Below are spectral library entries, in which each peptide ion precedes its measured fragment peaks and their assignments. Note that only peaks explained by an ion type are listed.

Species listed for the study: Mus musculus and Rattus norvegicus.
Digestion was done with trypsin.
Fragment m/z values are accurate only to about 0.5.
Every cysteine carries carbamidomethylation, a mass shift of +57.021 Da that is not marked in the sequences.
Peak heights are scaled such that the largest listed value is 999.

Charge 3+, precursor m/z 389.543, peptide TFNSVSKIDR
120.05 14 immonium F
221.10 224 a2
249.14 50 b2
355.79 31 y9(3+)
359.27 24 y6(2+)
402.92 100 y7(2+)
451.11 100 y8-18(2+) or y8-17(2+)
459.85 999 y8(2+)
533.42 287 y9(2+)
618.38 29 y5
How sure: 99%

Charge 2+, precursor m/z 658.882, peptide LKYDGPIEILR
242.12 71 b2
401.28 44 y3
405.23 100 b3
520.23 172 b4
530.30 74 y4
538.25 39 y9(2+)
549.26 91 a5
602.26 261 y10(2+)
740.45 179 y6
787.46 46 b7
797.46 685 y7
798.41 109 y7 13C
912.50 367 y8
913.51 72 y8 13C
1057.55 40 y9-18
1075.58 999 y9
1076.49 146 y9 13C
1142.65 41 b10
How sure: 99%